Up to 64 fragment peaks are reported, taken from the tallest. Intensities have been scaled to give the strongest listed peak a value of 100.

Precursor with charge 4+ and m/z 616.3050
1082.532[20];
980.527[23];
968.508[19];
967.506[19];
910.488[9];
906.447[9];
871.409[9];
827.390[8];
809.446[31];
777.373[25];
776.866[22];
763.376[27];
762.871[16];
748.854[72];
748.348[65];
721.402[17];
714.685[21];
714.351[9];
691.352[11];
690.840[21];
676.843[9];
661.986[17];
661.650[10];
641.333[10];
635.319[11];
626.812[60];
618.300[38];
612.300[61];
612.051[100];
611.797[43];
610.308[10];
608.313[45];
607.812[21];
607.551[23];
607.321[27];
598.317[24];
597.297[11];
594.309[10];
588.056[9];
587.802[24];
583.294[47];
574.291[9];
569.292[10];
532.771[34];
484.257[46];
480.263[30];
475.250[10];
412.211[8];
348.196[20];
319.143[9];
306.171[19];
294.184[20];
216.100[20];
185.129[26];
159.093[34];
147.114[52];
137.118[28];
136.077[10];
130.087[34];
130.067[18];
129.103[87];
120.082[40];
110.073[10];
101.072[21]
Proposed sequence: DRAPPERGGAGTSQDGTSKNWFK
Estimated confidence: high
Modifications: none; Chemical formula: C104H160N34O36; Error: +7.1 ppm; Protein match: Nuclear RNA export factor 1 (NXF1, Q9UBU9); Organism: Homo sapiens; Stretches of unproven order: D1-G11, S18-K19
Interpreted peaks:
147.114 → y1+
294.184 → y2+
480.263 → y3+
594.309 → y4+
809.446 → y6+
910.488 → y7+
967.506 → y8+
484.257 → y8++
1082.532 → y9+
532.771 → b11++
583.294 → b12++
626.812 → b13++
690.840 → b14++
748.348 → b15++
776.866 → b16++
827.390 → b17++
661.650 → b20+++
129.103 → y1-H2O+
130.087 → y1-NH3+
475.250 → y8-H2O++
574.291 → b12-H2O++
618.300 → b13-NH3++
611.797 → prec-H2O++++
612.051 → prec-NH3++++
216.100 → int. SQ
101.072 → Q immonium
120.082 → F immonium
159.093 → W immonium
612.300 → prec-NH3++++ isotope
661.986 → b20+++ isotope
748.854 → b15++ isotope
777.373 → b16++ isotope
968.508 → y8+ isotope

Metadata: Taxon: Homo sapiens. The sample: extract: whole proteome; method: triplex SILAC (light/medium/heavy), basic reversed-phase fractionation, Q Exactive; silac mix: light DMSO, medium lenalidomide 1 uM, heavy lenalidomide 10 uM; fraction: 22. enzyme=trypsin. Precursors were fragmented using HCD.